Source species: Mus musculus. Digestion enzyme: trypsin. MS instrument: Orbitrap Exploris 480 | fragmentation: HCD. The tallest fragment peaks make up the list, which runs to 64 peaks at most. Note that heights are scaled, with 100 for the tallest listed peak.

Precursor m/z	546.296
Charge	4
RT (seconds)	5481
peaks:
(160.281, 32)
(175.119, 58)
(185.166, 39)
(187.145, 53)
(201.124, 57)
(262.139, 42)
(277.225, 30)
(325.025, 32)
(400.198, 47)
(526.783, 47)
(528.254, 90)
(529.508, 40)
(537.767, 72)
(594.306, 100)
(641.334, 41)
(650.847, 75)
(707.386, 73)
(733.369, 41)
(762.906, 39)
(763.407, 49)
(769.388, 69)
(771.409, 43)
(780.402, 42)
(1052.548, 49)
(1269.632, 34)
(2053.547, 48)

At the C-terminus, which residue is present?
Arginine, written R.

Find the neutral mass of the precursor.
2181.155 Da [(m/z − 1.00728) × 4].

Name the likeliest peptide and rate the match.
RQDQLQLLIEEQDLERR
Posterior probability: 99%
Alternative assignments: none

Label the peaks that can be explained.
594.31 y9++ | 528.25 b4 | 650.85 y10++ | 707.39 y11++ | 537.77 y8++ | 769.39 b6 | 175.12 y1 | 763.41 y12-NH3++ isotope | 400.20 b3 | 771.41 y12++ | 641.33 b5 | 762.91 y12-NH3++

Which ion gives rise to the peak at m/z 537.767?
Ion: y8++. m/z: 537.767. Corresponds to the last 8 residues (EEQDLERR), charge 2+.

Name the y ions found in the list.
y1, y8, y9, y10, y11 and y12.

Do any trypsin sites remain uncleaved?
Cleavage did not occur after R1 and R16; the total is 2.

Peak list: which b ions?
b3, b4, b5 and b6.